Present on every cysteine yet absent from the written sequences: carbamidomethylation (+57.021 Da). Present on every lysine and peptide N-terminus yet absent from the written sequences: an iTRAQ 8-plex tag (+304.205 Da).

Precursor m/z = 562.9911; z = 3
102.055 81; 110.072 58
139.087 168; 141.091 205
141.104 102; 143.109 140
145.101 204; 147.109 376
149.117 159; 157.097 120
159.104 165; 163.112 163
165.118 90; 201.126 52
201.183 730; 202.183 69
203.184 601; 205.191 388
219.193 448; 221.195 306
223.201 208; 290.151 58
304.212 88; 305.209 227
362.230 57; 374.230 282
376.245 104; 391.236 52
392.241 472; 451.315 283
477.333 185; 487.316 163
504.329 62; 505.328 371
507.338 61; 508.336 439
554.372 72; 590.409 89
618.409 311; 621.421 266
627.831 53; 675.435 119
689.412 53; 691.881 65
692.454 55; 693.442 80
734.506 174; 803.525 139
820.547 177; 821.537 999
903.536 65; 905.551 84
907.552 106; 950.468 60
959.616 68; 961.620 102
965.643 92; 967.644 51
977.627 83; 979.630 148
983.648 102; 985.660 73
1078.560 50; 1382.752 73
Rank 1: AEIAFEDRK [90%]
Modifications: only the fixed ones
Theoretical neutral mass: 1685.9562 Da
Precursor error: -2.8 ppm
Bond coverage: 4 of 8
Measured neutral mass: 1685.951 Da
Marked peaks: 451.315: y1+ +K, 304.212: y2++ +R, 376.245: b1+ +A, 689.412: b4+ +EIA, 102.055: imm E

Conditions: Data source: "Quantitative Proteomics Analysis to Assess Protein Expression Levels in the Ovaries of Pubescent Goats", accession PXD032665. The sample derives from Capra hircus. Sample details: strain: Anhui white goat; material: ovary; itraq mix: prepubertal and pubertal ovaries. The protease here was trypsin. What were the spectra measured on? Q Exactive HF.